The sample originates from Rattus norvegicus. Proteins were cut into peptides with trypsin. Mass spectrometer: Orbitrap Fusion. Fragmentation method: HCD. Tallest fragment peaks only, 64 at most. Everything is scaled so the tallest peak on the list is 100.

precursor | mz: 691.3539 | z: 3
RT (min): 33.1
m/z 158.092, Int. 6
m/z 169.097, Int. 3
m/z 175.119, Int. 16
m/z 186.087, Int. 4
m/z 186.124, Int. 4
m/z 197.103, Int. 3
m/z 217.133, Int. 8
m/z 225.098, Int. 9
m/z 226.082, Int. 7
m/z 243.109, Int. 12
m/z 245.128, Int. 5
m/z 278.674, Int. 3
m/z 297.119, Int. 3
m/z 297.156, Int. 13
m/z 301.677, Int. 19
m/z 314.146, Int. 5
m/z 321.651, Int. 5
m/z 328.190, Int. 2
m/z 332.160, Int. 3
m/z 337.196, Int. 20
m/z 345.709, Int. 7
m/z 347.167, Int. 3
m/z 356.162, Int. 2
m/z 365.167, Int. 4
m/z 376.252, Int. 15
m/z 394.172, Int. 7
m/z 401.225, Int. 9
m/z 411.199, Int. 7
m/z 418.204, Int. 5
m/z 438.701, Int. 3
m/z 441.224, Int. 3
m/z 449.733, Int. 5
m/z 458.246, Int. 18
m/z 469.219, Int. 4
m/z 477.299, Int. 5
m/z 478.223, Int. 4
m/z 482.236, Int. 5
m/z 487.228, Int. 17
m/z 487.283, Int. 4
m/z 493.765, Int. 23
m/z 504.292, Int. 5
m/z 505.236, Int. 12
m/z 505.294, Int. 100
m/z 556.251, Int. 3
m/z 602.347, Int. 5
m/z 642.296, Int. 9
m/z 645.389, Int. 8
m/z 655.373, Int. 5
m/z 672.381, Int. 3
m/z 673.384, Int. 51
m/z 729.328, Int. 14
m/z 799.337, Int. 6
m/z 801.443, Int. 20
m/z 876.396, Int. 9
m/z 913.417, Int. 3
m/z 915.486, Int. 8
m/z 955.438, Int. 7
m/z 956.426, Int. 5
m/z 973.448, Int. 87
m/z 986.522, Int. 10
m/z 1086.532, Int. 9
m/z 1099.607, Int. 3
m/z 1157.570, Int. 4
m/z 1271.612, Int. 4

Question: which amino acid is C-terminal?
Arginine (R).

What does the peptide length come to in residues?
Residue count: 17.

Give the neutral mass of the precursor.
From (m/z − 1.00728) × 3 we get 2071.040 Da.

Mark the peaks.
y1 +R (175.12) | y3 +GD (347.17) | y4 +A (418.20) | y5 +S (505.24) | y6 +H (642.30) | y6²⁺ (321.65) | y7 +S (729.33) | y7²⁺ (365.17) | y8 +F (876.40) | y8²⁺ (438.70) | y9 +P (973.45) | y9²⁺ (487.23) | y10 +L (1086.53) | y11 +A (1157.57) | y12 +N (1271.61) | b1 +(+304.21)-A (376.25) | b2 +E (505.29) | b3 +P (602.35) | b4 +A (673.38) | b5 +Q (801.44) | b6 +N (915.49) | b7 +A (986.52) | b8 +L (1099.61) | y1-NH3 (158.09) | y7-H2O²⁺ (356.16) | y9-H2O (955.44) | y9-NH3 (956.43) | y9-H2O²⁺ (478.22) | b2-H2O (487.28) | b4-H2O (655.37) | a2 (477.30) | a4 (645.39) | int(PA) (169.10) | int(NA) (186.09) | int(SH-CO) (197.10) | int(PF-CO) (217.13) | int(SH) (225.10) | int(QN) (243.11) | int(PF) (245.13) | int(PAQ) (297.16) | int(AQN) (314.15) | int(PFS) (332.16) | int(PAQN) (411.20) | int(PFSH) (469.22) | int(PAQNA) (482.24) | int(PFSHS) (556.25)

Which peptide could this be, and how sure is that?
(+304.21)-AEPAQNALPFSHSAGDR, high

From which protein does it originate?
Homer protein homolog 1 (Homer1, Q9Z214), residues 164 to 180.

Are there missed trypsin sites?
Zero.

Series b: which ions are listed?
b1, b2, b3, b4, b5, b6, b7 and b8.